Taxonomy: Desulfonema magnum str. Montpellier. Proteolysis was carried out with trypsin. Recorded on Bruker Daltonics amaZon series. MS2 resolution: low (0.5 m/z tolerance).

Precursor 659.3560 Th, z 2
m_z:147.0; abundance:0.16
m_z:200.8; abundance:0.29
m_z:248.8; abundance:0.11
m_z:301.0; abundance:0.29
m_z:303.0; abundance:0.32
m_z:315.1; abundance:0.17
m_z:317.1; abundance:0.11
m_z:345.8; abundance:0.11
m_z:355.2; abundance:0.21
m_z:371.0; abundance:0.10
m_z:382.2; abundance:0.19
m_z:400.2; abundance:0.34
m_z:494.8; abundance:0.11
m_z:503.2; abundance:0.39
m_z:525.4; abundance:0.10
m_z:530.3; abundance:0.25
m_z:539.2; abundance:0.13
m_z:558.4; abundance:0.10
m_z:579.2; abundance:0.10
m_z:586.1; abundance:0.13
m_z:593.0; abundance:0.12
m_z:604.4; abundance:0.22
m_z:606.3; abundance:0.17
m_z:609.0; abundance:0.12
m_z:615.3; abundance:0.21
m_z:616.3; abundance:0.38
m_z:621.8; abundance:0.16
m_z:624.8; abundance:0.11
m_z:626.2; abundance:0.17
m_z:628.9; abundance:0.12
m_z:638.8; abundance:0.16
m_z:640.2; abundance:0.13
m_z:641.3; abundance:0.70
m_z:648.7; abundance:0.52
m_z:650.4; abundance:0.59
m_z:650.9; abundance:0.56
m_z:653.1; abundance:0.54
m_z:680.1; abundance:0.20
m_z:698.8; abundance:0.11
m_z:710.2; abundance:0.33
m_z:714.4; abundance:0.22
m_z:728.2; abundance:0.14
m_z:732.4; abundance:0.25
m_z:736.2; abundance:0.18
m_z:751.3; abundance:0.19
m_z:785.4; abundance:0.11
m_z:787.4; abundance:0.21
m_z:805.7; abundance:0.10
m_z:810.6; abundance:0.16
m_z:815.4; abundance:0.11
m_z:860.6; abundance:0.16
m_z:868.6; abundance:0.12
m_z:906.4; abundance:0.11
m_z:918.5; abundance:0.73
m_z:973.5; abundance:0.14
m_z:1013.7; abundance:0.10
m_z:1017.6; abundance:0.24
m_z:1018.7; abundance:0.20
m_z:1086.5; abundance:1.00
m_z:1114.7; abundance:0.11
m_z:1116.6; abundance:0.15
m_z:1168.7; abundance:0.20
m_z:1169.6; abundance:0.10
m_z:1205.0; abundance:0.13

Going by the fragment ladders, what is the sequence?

The precursor ion at m/z 659.3560 carries charge 2+, so its neutral mass is 1316.697 Da.

We read the y series from the C-terminus, starting from water plus a proton (19.018):
y1 147.0: +128.0 = K/Q
y3 317.1: +170.1 = a gap that fits A + V, or G + L/I (order open)
y? 503.2: +186.1 = a gap that fits W, or A + D, or E + G, or S + V (order open)
y? 604.4: +101.2 = T
y? 732.4: +128.0 = K/Q
y? 918.5: +186.1 = W
y? 1017.6: +99.1 = V
y? 1116.6: +99.0 = V
The gap from the last y ion to the whole peptide (MH+) is 201.1, which corresponds to a gap that fits N + S (order open)

The b ladder begins at 1.007 (a proton) and is read from the N-terminus:
b? 301.0: +300.0 = a gap that fits H + Y, or N + W (order open)
b? 400.2: +99.2 = V
b? 714.4: +314.2 = a gap that fits K/Q + W (order open)
b? 815.4: +101.0 = T
b? 1114.7: +299.3 = a gap that fits L/I + W (order open)
Subtract the last b ion from the whole peptide (MH+, less water): 185.0 = a gap that fits A + N, or G + K/Q (order open)

Given the precursor mass, the b ion at 1114.7 and the y ion at 317.1 break bonds that are 113.1 apart: L/I
Given the precursor mass, the b ion at 1114.7 and the y ion at 147.0 break bonds that are 57.0 apart: G

What the steps support is <gap 201.1>VVW(K/Q)T<gap 186.1>LG(K/Q); they leave the rest open. Leu and Ile weigh the same, so both are written L.

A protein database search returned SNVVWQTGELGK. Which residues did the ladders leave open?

- SN: calculated 201.075, observed 201.1
- GE: calculated 186.064, observed 186.1
Total: 1316.672 Da calculated, 1316.697 Da from the precursor.

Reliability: near certain, 99%
Assigned peaks:
- 147.0: y1
- 301.0: b3
- 303.0: y6²⁺
- 317.1: y3
- 382.2: b4-H2O
- 400.2: b4
- 503.2: y5
- 558.4: a5
- 604.4: y6
- 650.4: parent-H2O²⁺
- 714.4: b6
- 732.4: y7
- 815.4: b7
- 918.5: y8
- 1017.6: y9
- 1114.7: b10
- 1116.6: y10